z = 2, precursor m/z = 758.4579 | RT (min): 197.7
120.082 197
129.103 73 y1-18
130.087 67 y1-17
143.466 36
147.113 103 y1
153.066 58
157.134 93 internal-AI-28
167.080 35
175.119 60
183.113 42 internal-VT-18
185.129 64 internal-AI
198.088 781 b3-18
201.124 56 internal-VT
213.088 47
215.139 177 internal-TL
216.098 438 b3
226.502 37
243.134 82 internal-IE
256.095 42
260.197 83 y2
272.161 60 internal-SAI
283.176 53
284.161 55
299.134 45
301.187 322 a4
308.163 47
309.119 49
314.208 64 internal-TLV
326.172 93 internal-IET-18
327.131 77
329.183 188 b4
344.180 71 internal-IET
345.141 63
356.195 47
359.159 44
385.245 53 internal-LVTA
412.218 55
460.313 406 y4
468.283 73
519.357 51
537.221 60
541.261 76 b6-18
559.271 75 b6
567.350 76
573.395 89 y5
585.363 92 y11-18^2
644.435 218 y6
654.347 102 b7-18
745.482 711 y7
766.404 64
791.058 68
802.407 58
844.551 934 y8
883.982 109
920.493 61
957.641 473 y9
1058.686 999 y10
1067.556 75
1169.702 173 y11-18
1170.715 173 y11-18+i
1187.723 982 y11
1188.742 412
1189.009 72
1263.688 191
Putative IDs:
* GSAIETLVTAISLIK, probability 99%
Chemical formula: C68H122N16O22
Precursor mass error: +6.1 ppm

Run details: Organism of origin: Homo sapiens. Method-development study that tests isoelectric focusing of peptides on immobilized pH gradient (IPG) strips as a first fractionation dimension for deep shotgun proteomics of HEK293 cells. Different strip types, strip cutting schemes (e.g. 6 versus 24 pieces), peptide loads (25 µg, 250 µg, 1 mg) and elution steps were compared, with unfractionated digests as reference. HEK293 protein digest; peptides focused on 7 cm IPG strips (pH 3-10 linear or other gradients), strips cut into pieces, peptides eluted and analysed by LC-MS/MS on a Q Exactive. Recorded for this sample: run type: fraction series; strain: HEK293; material: cells; dose: 250 µg peptide; fraction: 01. Which fragmentation method? HCD.